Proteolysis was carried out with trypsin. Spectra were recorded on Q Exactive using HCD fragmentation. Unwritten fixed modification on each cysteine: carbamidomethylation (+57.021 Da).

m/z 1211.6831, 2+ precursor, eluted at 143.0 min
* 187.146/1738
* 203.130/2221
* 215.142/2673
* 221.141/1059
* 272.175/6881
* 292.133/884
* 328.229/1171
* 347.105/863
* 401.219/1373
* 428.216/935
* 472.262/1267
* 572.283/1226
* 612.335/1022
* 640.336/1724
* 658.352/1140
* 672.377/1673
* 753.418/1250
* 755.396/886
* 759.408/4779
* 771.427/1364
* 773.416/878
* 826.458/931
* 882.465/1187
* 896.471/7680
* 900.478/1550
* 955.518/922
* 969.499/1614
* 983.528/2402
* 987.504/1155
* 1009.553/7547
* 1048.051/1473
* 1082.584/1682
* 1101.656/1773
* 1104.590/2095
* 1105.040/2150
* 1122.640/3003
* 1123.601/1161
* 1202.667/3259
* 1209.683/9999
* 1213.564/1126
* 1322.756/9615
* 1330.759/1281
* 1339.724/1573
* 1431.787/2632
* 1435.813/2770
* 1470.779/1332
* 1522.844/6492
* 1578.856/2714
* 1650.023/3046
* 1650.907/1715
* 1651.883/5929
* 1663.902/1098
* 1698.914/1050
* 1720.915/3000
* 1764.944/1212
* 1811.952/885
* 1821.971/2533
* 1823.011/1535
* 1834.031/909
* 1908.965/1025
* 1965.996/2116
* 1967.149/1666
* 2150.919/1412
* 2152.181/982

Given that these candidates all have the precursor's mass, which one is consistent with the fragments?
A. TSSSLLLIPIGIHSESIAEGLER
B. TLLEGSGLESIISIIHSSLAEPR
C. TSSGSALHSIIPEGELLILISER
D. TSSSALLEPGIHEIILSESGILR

(B)

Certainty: 99%
Ions assigned:
m/z 187.146: a2
m/z 215.142: b2
m/z 272.175: y2
m/z 328.229: b3
m/z 401.219: y3
m/z 472.262: y4
m/z 640.336: b7-H2O
m/z 658.352: b7
m/z 672.377: y6
m/z 753.418: b8-H2O
m/z 759.408: y7
m/z 771.427: b8
m/z 826.458: y15²⁺
m/z 882.465: b9-H2O
m/z 896.471: y8
m/z 900.478: b9
m/z 969.499: b10-H2O
m/z 983.528: y19²⁺
m/z 987.504: b10
m/z 1009.553: y9
m/z 1048.051: y20²⁺
m/z 1082.584: b11-H2O
m/z 1104.590: y21²⁺
m/z 1122.640: y10
m/z 1202.667: precursor-H2O²⁺
m/z 1209.683: y11
m/z 1322.756: y12
m/z 1435.813: y13
m/z 1522.844: y14
m/z 1651.883: y15
m/z 1663.902: b16
m/z 1821.971: y17
Probably mixed in: NLEALALDLMEPEQAVDLTLPK, 2+, precursor 1212.16. Ions: b4 428.216, y12 1339.724, y16 1811.952, b18 1965.996